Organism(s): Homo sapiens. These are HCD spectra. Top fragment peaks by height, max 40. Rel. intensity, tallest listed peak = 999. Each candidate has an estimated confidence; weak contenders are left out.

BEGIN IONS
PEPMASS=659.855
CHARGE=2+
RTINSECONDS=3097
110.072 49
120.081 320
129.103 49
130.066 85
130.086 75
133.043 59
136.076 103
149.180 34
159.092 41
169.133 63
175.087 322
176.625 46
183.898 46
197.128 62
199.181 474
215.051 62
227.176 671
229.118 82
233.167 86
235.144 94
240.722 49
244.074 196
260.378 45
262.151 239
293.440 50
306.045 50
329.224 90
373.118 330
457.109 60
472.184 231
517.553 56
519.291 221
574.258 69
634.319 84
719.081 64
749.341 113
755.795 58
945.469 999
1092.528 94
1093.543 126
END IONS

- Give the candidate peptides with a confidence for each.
  LLFPVDDKESR (confident)

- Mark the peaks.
  945.47 = y8, 227.18 = b2, 199.18 = a2, 120.08 = F immonium, 262.15 = y2, 519.29 = y4, 749.34 = y6, 1092.53 = y9, 634.32 = y5, 169.13 = int. PV-CO, 197.13 = int. PV